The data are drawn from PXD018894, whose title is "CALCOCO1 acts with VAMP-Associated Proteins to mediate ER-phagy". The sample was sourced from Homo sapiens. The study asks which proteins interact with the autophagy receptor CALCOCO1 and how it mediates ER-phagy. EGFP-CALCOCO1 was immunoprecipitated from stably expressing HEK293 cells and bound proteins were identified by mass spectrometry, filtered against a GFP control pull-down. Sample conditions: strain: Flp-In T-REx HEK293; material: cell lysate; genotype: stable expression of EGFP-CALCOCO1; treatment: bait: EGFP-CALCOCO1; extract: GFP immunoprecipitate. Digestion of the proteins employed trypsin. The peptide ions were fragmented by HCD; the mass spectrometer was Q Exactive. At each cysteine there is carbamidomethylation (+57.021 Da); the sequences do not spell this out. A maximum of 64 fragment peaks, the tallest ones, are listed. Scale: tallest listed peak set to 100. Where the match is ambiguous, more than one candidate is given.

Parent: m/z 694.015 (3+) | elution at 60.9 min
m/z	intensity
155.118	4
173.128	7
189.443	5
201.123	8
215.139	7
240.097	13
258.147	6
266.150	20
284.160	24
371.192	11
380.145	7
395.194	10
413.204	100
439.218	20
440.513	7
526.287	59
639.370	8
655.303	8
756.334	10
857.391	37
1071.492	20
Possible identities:
- (ac)-IQEIIEQLDVTTSEYEK (prob. 0.90)
Modifications: acetylation on the N-terminus | Elemental formula: C91H146N20O35 | Bond coverage: 8 of 16 | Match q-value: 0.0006 | Taxon: Homo sapiens | Neutral mass: 2079.023 Da | Order not fixed by the main ion series: I1-Q2, E6-L8, D9-V10, T12-E14, Y15-K17
Fragment assignments: int VT-CO at 173.128 | int VT at 201.123 | y2-H2O at 258.147 | b2-H2O at 266.150 | b2 at 284.160 | int QEI at 371.192 | int SEY at 380.145 | b3-H2O at 395.194 | b3 at 413.204 | y3 at 439.218 | b4 at 526.287 | b5 at 639.370 | y6 at 756.334 | y7 at 857.391 | y9 at 1071.492